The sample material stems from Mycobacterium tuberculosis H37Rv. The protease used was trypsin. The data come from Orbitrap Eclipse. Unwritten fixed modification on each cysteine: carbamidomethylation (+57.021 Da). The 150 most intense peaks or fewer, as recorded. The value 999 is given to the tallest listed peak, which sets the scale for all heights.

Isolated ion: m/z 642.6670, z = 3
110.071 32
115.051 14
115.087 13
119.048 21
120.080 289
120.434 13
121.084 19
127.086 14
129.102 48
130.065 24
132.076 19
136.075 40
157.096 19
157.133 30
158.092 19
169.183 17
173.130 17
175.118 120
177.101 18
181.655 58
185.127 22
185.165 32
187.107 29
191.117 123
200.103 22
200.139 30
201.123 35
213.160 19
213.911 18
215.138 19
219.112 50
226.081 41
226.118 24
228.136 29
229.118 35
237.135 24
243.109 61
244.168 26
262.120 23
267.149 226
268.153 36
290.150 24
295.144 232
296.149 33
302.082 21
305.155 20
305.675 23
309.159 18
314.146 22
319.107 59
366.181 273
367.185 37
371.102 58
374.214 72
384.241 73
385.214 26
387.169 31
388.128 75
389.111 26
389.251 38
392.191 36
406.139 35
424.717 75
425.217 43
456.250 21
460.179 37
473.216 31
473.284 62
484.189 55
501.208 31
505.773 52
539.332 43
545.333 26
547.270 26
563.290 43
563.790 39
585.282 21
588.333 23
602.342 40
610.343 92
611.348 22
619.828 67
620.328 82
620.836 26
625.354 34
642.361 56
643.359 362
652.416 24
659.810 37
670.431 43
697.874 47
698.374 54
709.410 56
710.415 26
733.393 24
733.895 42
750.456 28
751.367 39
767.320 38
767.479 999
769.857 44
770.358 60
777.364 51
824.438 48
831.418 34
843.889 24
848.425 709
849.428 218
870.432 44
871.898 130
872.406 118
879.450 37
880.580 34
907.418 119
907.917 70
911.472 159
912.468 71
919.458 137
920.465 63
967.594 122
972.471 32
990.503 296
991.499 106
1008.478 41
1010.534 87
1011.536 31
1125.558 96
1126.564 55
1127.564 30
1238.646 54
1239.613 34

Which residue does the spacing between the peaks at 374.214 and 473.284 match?
For a gap of 99.070, the match is valine (V), with residue mass 99.068.

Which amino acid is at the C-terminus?
Arginine (R)

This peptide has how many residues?
Number of residues: 18.

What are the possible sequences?
AFNQAGVLDVSDVHVAQR
Estimated confidence: 0.99

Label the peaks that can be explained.
imm. H at 110.071; imm. F at 120.080; imm. F M+1 at 121.084; y1-NH3 at 158.092; y1 at 175.118; a2 at 191.117; b2 at 219.112; AGV internal at 228.136; y5++ at 305.675; NQA internal at 314.146; y3 at 374.214; y4-NH3 at 456.250; y4 at 473.284; y9++ at 505.773; y10++ at 563.290; y10++ M+1 at 563.790; y5 at 610.343; y5 M+1 at 611.348; y11++ at 619.828; y11++ M+1 at 620.328; y13++ at 697.874; y13++ M+1 at 698.374; y6 at 709.410; y6 M+1 at 710.415; y14++ at 733.393; y14++ M+1 at 733.895; y7 at 824.438; y8 at 911.472; y8 M+1 at 912.468; y17-NH3++ at 919.458; y9 at 1010.534; y9 M+1 at 1011.536; y10 at 1125.558; y10 M+1 at 1126.564; y10 M+2 at 1127.564; y11 at 1238.646
Likely interfering peptide: NGM(+15.99)SIPPALTLR, charge 2, m/z 643.35; its peaks: b3 at 319.107; y3 at 389.251; b4 at 406.139; y7 at 767.479; y9 at 967.594